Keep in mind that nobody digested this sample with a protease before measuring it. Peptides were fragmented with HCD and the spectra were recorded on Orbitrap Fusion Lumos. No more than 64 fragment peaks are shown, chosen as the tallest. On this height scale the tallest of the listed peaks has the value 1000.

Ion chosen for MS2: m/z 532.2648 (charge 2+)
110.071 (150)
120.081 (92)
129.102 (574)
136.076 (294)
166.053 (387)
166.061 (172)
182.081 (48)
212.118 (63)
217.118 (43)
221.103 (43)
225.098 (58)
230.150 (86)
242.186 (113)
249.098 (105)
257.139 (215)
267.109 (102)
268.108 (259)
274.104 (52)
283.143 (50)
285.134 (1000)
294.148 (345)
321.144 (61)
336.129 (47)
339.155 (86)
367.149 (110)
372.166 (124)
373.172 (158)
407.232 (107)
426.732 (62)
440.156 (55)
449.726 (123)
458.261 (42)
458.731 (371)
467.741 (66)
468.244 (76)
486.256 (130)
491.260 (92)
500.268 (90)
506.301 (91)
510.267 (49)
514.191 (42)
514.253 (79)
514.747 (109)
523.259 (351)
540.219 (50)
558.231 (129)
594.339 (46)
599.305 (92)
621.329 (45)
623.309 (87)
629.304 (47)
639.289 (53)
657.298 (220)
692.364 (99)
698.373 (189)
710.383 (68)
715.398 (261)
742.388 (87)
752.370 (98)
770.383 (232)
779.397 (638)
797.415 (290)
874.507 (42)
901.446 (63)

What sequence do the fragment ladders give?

The neutral mass is 1062.515 Da for the 2+ precursor at m/z 532.2648.

Start at 19.018 (water plus a proton) and follow the y series from the C-terminus:
y1 166.053: +147.035 = M(+15.99)
y2 294.148: +128.095 = K
y3 407.232: +113.084 = L/I
y4 506.301: +99.069 = V
y5 621.329: +115.028 = D
y6 692.364: +71.035 = A
y7 779.397: +87.033 = S
The last y ion falls 284.13 short of MH+, which corresponds to possibly F + H

b ladder from the N-terminus, baseline proton = 1.007:
b2 285.134: +284.127 = possibly F + H
b3 372.166: +87.032 = S
b? 558.231: +186.065 = possibly W, or A + D, or E + G
b? 657.298: +99.067 = V
b? 770.383: +113.085 = L/I
Last b ion to whole peptide (MH+, less water): 275.13 = possibly F + Q, or K + M(+15.99)

Sequence with mass gaps: [gap 284.127]SADVLKM(+15.99). L stands for leucine or isoleucine, which have the same mass.

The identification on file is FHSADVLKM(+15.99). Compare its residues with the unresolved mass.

284.127 = FH (calculated 284.127)
Total: 1062.517 Da calculated, 1062.515 Da from the precursor.

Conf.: 99%
Annotation: y1+ 166.053, y2+ 294.148, y3+ 407.232, y4+ 506.301, y5+ 621.329, y6+ 692.364, y7+ 779.397, y8++ 458.731, b2+ 285.134, b3+ 372.166, b5+ 558.231, b6+ 657.298, b7+ 770.383, y2-CH4SO+ 230.150, y7-CH4SO+ 715.398, y8-CH4SO++ 426.732, y8-H2O++ 449.726, b5-H2O+ 540.219, b6-H2O+ 639.289, b7-H2O+ 752.370, a2+ 257.139, a6+ 629.304, a7+ 742.388, prec-CH4SO++ 500.268, prec-H2O++ 523.259, internal HS 225.098, internal LK 242.186, internal SAD 274.104, internal SADV 373.172, imm(H) 110.071, imm(F) 120.081